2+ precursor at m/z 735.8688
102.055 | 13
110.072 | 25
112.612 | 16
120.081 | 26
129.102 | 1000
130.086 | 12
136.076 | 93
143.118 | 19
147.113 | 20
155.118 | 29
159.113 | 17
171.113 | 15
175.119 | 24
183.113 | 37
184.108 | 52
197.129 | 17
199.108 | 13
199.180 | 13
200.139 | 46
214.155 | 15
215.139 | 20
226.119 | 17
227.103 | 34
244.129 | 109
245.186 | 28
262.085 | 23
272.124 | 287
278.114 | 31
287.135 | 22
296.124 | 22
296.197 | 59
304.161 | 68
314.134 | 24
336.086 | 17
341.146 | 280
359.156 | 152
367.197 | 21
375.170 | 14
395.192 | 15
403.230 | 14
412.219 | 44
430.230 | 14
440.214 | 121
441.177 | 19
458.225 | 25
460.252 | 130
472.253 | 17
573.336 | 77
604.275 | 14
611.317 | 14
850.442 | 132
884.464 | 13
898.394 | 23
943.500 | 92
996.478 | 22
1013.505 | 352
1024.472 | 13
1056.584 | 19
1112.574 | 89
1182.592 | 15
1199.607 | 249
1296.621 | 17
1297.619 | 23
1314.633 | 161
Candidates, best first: {"[Carbamidomethyl]-VDSVYNYLGVRE": "likely, 75%"}
Precursor neutral mass: 1469.723 Da
Fragment matches: Imm-E 102.06, a_1 129.10, Imm-Y 136.08, LG-CO internal 143.12, LG internal 171.11, a_2 244.13, b_2 272.12, YN internal 278.11, y_2-NH3 287.14, y_2 304.16, b_3-H2O 341.15, b_3 359.16, y_3 403.23, a_4 430.23, b_4-H2O 440.21, YNY internal 441.18, b_4 458.23, y_4 460.25, y_5 573.34, y_7 850.44, b_7 898.39, y_8-NH3 996.48, y_8 1013.51, y_9 1112.57, y_10 1199.61, y_11-H2O 1296.62, y_11-H2O M+1 1297.62, y_11 1314.63

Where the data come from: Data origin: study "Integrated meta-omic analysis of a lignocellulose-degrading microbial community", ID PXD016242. Conditions of this sample: organism: SEM1b microbial consortium (Ruminiclostridium thermocellum, Coprothermobacter proteolyticus, Methanothermobacter thermautotrophicus and others); material: cells from culture; medium: spruce cellulose medium; time: 38 h. Protein cleavage by trypsin. Spectra were acquired by HCD fragmentation; the instrument was Q Exactive.